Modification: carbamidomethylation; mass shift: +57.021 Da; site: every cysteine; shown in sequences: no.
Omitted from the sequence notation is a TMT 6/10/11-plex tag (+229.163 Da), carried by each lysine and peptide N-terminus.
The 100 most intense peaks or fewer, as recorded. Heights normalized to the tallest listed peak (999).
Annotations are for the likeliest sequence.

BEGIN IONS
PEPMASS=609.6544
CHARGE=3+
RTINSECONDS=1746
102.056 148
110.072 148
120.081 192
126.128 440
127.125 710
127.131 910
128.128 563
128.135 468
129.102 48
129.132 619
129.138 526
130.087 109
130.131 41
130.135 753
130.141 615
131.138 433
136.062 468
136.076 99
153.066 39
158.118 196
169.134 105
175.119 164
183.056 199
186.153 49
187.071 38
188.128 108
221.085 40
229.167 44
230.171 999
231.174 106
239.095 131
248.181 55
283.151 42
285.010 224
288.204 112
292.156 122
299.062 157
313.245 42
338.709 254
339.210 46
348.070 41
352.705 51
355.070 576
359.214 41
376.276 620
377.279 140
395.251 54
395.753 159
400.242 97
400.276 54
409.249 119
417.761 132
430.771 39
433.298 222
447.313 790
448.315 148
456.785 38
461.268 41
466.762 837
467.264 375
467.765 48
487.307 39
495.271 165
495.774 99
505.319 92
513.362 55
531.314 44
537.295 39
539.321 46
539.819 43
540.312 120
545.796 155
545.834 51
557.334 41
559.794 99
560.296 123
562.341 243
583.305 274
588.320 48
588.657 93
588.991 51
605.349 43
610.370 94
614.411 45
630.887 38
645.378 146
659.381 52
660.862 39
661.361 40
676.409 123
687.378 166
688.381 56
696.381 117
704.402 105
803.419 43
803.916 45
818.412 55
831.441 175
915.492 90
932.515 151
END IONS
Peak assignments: 376.28 is y1 +K | 447.31 is y2 +A | 562.34 is y3 +D | 557.33 is b4 | 704.40 is b5 +F | 352.71 is b5(2+) | 409.25 is b6(2+) +L | 932.52 is b7 +D | 466.76 is b7(2+) | 495.27 is b8(2+) +G | 559.79 is b9(2+) +E | 645.38 is y4-CH4SO | 831.44 is y6-CH4SO | 539.32 is b4-H2O | 540.31 is b4-NH3 | 687.38 is b5-NH3 | 400.24 is b6-H2O(2+) | 915.49 is b7-NH3 | 676.41 is a5 | 588.32 is prec-CH4SO(3+) | 102.06 is imm E | 120.08 is imm F | 230.17 is cleaved tag | 126.13 is tag reporter | 127.13 is tag reporter | 127.13 is tag reporter | 128.13 is tag reporter | 128.14 is tag reporter | 129.13 is tag reporter | 129.14 is tag reporter | 130.13 is tag reporter | 130.14 is tag reporter | 130.14 is tag reporter | 131.14 is tag reporter | 231.17 is cleaved tag+i | 377.28 is y1+i | 448.32 is y2+i | 467.26 is b7(2+)+i | 467.77 is b7(2+)+2i | 495.77 is b8(2+)+i | 560.30 is b9(2+)+i | 588.66 is prec-CH4SO(3+)+i | 588.99 is prec-CH4SO(3+)+2i | 688.38 is b5-NH3+i
Top candidate: RGGGFLDGEM(ox)DAK (0.99)
Calculated mass: 1825.9398 Da | Precursor error: +0.8 ppm | Matched intensity: 69% | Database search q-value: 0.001 | Organism: Mus musculus | Observed mass: 1825.941 Da | Order taken from the database: R1-G4

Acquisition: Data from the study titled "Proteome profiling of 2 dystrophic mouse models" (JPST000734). The biological material was derived from Mus musculus. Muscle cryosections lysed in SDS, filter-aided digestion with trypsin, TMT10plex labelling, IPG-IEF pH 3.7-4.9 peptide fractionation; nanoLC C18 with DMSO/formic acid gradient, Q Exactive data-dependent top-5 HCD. Sample conditions: strain: C57BL/6 background; material: tibialis anterior muscle; health: mixed: healthy and Duchenne muscular dystrophy models; time: 80 weeks of age; multiplexed genotypes: wild type, mdx, mdx52 (3 mice each); fraction: IEF fraction 60. Proteins were subjected to digestion with trypsin. The instrument was Q Exactive, and the fragmentation method was HCD.